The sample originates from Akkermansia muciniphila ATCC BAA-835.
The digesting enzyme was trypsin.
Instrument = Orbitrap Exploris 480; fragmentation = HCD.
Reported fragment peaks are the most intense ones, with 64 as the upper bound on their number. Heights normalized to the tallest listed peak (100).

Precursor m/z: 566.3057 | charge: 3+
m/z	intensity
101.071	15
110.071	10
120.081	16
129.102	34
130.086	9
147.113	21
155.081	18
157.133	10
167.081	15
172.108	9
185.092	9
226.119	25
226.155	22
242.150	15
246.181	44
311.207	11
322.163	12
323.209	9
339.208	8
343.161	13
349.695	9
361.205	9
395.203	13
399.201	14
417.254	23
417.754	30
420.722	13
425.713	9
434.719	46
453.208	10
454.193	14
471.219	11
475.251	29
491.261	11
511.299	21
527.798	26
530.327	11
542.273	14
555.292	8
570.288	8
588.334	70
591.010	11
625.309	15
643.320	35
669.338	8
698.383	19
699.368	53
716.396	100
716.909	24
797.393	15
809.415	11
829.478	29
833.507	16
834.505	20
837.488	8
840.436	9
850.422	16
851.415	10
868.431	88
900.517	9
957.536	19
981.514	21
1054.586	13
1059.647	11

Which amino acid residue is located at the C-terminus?
Lysine (K)

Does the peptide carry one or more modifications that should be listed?
No, there is none to report.

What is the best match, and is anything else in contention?
KEHFTPGAIQLNDVK
P(correct): 99%

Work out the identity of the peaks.
- 716.396: y6
- 868.431: b8
- 588.334: y5
- 699.368: y6-NH3
- 434.719: b8++
- 246.181: y2
- 643.320: b5
- 129.102: y1-H2O
- 829.478: y7
- 475.251: y4
- 527.798: y10++
- 226.119: internal PGA
- 981.514: b9
- 147.113: y1
- 698.383: y6-H2O
- 957.536: y9
- 155.081: internal PG
- 120.081: Imm-F
- 850.422: b8-H2O
- 101.071: Imm-Q
- 242.150: internal IQ
- 625.309: b5-H2O
- 797.393: b7
- 399.201: b7++
- 542.273: b4
- 395.203: b3
- 343.161: internal LND
- 1054.586: y10
- 322.163: b5++
- 491.261: b9++
- 471.219: internal QLND
- 110.071: Imm-H
- 425.713: b8-H2O++
- 900.517: y8
- 349.695: y6-H2O++
- 361.205: y3
- 840.436: a8
- 130.086: y1-NH3
- 555.292: b10++

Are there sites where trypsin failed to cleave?
The peptide has 1, after K1.

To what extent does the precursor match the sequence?
The calculated m/z comes out at 566.3054, for an error of +0.5 ppm.

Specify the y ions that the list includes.
y1, y2, y3, y4, y5, y6, y7, y8, y9 and y10.